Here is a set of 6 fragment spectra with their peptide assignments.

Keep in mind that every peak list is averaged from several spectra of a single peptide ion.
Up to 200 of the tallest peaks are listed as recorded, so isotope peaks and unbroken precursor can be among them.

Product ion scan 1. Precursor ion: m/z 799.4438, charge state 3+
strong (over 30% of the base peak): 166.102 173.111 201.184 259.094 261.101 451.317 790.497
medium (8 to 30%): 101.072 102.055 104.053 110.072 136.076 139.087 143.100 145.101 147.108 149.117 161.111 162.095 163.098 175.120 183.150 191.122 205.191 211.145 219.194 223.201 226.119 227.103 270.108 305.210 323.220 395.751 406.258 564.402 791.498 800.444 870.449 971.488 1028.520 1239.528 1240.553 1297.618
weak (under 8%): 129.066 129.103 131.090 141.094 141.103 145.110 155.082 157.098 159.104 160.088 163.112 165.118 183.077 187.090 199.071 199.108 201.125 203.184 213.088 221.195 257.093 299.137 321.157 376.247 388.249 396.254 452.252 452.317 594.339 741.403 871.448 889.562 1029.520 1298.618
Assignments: 451.317: y1, 564.402: y2, 790.497: y4, 395.751: y4^2+, 889.562: y5, 406.258: b1, 594.339: b3, 741.403: b4, 870.449: b5, 971.488: b6, 1028.520: b7, 1297.618: b10, 270.108: int. GPN[+0.9840], 102.055: E immonium, 305.210: tag ion, 396.254: y4^2+ isotope, 452.317: y1 isotope, 791.498: y4 isotope, 871.448: b5 isotope, 1029.520: b7 isotope, 1298.618: b10 isotope
Peptide call: [+304.2054]-TTSFETGPN[+0.9840]GPLVPELK[+304.2054] (confidence 0.99)
Elemental formula: C94[13C]14H174N24[15N]2O34
Monoisotopic mass: 2395.3096 Da
Cleavages seen: 11 of 16

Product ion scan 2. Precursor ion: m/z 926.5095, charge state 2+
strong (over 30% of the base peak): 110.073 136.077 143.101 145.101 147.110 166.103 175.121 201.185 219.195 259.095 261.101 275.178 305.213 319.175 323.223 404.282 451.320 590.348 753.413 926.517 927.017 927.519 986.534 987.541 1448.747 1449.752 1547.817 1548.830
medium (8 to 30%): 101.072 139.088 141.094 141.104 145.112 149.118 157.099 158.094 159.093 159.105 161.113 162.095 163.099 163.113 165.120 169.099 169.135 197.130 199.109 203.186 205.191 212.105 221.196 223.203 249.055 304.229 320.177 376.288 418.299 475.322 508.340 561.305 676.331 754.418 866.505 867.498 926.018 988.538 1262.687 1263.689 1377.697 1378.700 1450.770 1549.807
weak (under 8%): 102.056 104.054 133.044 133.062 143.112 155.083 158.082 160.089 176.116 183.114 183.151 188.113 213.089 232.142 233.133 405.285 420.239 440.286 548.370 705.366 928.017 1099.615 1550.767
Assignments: 175.121: y1, 319.175: y3, 705.366: y7, 986.534: y10, 1099.615: y11, 1262.687: y12, 1377.697: y13, 1448.747: y14, 404.282: b1, 475.322: b2, 590.348: b3, 753.413: b4, 866.505: b5, 158.094: y1-NH3, 376.288: a1, 926.517: prec^2+, 136.077: Y immonium, 305.213: tag ion, 320.177: y3 isotope, 405.285: b1 isotope, 754.418: b4 isotope, 867.498: b5 isotope, 927.017: prec^2+ isotope, 927.519: prec^2+ 2nd isotope, 928.017: prec^2+ 3rd isotope, 987.541: y10 isotope, 988.538: y10 2nd isotope, 1263.689: y12 isotope, 1378.700: y13 isotope, 1449.752: y14 isotope, 1450.770: y14 2nd isotope
Peptide call: [+304.2054]-VADYIPALATVDGSR (confidence 0.99)
Elemental formula: C75[13C]7H134N21[15N]O26
Monoisotopic mass: 1851.0045 Da
Cleavages seen: 8 of 14

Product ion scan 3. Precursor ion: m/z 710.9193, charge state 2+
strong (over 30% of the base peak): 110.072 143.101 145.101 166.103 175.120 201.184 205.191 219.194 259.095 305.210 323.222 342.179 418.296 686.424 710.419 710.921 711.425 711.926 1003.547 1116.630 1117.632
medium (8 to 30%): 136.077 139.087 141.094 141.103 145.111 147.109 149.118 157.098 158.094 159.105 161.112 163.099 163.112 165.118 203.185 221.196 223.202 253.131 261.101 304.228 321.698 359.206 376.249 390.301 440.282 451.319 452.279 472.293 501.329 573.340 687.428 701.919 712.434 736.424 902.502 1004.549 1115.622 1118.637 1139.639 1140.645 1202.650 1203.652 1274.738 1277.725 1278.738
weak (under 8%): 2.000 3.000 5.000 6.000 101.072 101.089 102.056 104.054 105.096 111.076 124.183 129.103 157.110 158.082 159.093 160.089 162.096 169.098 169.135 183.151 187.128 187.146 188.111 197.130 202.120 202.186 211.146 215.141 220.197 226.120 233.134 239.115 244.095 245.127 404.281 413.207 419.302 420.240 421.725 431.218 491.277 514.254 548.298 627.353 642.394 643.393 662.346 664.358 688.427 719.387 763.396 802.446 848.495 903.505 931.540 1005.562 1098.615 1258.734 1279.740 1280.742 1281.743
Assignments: 175.120: y1, 359.206: y3, 472.293: y4, 573.340: y5, 686.424: y6, 902.502: y8, 1003.547: y9, 418.296: b1, 157.110: y1-H2O, 158.094: y1-NH3, 245.127: y2-NH3, 342.179: y3-NH3, 931.540: b6-H2O, 390.301: a1, 701.919: prec-H2O^2+, 710.921: prec^2+, 431.218: int. TTDI, 305.210: tag ion, 419.302: b1 isotope, 687.428: y6 isotope, 688.427: y6 2nd isotope, 711.425: prec^2+ isotope, 711.926: prec^2+ 2nd isotope, 712.434: prec^2+ 3rd isotope, 903.505: y8 isotope, 1004.549: y9 isotope, 1005.562: y9 2nd isotope
Peptide call: [+304.2054]-LTTDITLPSR (confidence 0.99)
Elemental formula: C55[13C]7H109N16[15N]O20
Monoisotopic mass: 1419.8240 Da
Cleavages seen: 7 of 9

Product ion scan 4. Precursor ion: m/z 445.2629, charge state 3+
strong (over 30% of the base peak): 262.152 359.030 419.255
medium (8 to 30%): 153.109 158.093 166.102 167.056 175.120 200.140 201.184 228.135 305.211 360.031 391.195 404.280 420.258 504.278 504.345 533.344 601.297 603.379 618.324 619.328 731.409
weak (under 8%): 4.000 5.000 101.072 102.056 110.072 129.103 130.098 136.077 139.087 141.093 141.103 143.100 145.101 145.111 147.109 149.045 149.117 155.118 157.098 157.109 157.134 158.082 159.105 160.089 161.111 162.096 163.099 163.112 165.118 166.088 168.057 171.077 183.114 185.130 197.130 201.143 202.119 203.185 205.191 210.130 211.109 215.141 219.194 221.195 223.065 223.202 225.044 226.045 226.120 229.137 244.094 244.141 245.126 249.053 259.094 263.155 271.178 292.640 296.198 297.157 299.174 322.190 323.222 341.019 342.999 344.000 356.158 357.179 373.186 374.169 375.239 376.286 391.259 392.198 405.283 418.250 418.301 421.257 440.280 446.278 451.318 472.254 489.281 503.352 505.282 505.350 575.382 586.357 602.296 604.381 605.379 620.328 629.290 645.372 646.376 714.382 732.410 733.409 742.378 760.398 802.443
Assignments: 175.120: y1, 262.152: y2, 391.195: y3, 504.278: y4, 618.324: y5, 731.409: y6, 802.443: y7, 419.255: b1, 603.379: b3, 157.109: y1-H2O, 158.093: y1-NH3, 244.141: y2-H2O, 245.126: y2-NH3, 373.186: y3-H2O, 374.169: y3-NH3, 601.297: y5-NH3, 714.382: y6-NH3, 586.357: b3-NH3, 391.259: a1, 504.345: a2, 575.382: a3, 157.134: int. LA-CO, 185.130: int. LA, 200.140: int. LN-CO, 228.135: int. LN, 299.174: int. ALN, 357.179: int. NIE, 102.056: E immonium, 305.211: tag ion, 201.143: int. LN-CO isotope, 229.137: int. LN isotope, 263.155: y2 isotope, 392.198: y3 isotope, 420.258: b1 isotope, 421.257: b1 2nd isotope, 505.282: y4 isotope, 505.350: a2 isotope, 602.296: y5-NH3 isotope, 604.381: b3 isotope, 605.379: b3 2nd isotope, 619.328: y5 isotope, 620.328: y5 2nd isotope, 732.410: y6 isotope, 733.409: y6 2nd isotope
Peptide call: [+304.2054]-NLALNIESR (confidence 0.99)
Elemental formula: C50[13C]7H100N17[15N]O18
Monoisotopic mass: 1332.7668 Da
Cleavages seen: 8 of 8

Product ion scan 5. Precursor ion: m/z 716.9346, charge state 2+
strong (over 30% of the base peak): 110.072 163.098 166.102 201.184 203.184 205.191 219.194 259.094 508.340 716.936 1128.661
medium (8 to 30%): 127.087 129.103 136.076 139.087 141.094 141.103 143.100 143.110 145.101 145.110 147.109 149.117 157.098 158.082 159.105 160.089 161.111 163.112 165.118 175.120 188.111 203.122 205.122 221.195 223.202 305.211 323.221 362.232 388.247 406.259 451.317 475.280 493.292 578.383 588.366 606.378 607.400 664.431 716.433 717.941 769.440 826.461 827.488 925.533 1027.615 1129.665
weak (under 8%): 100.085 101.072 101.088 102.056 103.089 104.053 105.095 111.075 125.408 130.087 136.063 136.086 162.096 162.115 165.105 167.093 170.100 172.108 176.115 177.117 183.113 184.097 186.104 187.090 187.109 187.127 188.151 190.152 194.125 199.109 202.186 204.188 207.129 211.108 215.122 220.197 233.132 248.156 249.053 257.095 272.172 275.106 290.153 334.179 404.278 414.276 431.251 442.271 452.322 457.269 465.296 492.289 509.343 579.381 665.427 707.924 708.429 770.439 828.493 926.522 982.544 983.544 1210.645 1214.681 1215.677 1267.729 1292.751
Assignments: 451.317: y1, 508.340: y2, 607.400: y3, 664.431: y4, 827.488: y5, 1027.615: y7, 406.259: b1, 493.292: b2, 606.378: b3, 769.440: b4, 826.461: b5, 925.533: b6, 982.544: b7, 475.280: b2-H2O, 588.366: b3-H2O, 465.296: a2, 578.383: a3, 707.924: prec-H2O^2+, 716.936: prec^2+, 334.179: int. IYG, 136.076: Y immonium, 305.211: tag ion, 452.322: y1 isotope, 509.343: y2 isotope, 579.381: a3 isotope, 665.427: y4 isotope, 708.429: prec-H2O^2+ isotope, 770.439: b4 isotope, 828.493: y5 isotope, 926.522: b6 isotope, 983.544: b7 isotope
Peptide call: [+304.2054]-TSIYGVGK[+304.2054] (confidence 0.99)
Elemental formula: C51[13C]14H109N15[15N]2O18
Monoisotopic mass: 1431.8547 Da
Cleavages seen: 7 of 7

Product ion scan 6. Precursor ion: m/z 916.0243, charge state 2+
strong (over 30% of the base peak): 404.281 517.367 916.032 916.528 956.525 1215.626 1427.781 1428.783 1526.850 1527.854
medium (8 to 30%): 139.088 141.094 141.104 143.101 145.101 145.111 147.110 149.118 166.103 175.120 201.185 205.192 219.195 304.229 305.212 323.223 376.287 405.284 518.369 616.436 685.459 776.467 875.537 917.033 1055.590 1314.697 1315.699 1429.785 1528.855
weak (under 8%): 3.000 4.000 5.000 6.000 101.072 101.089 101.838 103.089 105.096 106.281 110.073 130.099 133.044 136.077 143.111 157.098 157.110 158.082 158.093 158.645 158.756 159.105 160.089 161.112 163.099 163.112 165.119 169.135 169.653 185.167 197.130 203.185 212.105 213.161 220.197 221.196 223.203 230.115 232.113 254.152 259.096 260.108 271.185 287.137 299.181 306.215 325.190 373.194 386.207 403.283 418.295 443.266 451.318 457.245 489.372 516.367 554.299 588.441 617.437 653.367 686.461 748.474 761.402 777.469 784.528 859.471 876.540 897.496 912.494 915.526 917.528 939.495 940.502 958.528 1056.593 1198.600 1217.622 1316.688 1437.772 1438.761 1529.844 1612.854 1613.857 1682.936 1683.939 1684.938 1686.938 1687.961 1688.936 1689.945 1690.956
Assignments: 175.120: y1, 859.471: y8, 956.525: y9, 1055.590: y10, 1215.626: y11, 1314.697: y12, 1427.781: y13, 404.281: b1, 517.367: b2, 616.436: b3, 776.467: b4, 875.537: b5, 157.110: y1-H2O, 158.093: y1-NH3, 287.137: y2-NH3, 386.207: y3-NH3, 939.495: y9-NH3, 1198.600: y11-NH3, 376.287: a1, 489.372: a2, 588.441: a3, 748.474: a4, 916.032: prec^2+, 157.098: int. VG, 169.135: int. VP-CO, 185.167: int. LV-CO, 197.130: int. VP, 212.105: int. TQ-H2O, 213.161: int. LV, 230.115: int. TQ, 232.113: int. VC[+57.0215]-CO, 254.152: int. PVG, 260.108: int. VC[+57.0215], 325.190: int. PVGA, 373.194: int. LVC[+57.0215], 554.299: int. PVGATQ, 101.072: Q immonium, 133.044: C(cam) immonium, 305.212: tag ion, 306.215: tag ion isotope, 405.284: b1 isotope, 518.369: b2 isotope, 617.437: b3 isotope, 777.469: b4 isotope, 876.540: b5 isotope, 916.528: prec^2+ isotope, 917.033: prec^2+ 2nd isotope, 917.528: prec^2+ 3rd isotope, 940.502: y9-NH3 isotope, 1056.593: y10 isotope, 1315.699: y12 isotope, 1316.688: y12 2nd isotope, 1428.783: y13 isotope, 1429.785: y13 2nd isotope
Peptide call: [+304.2054]-VLVC[+57.0215]VPVGATQVER (confidence 0.99)
Elemental formula: C73[13C]7H139N22[15N]O23S
Monoisotopic mass: 1830.0340 Da
Cleavages seen: 7 of 13

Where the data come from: The sample was obtained from Escherichia coli. The spectra were recorded with HCD fragmentation.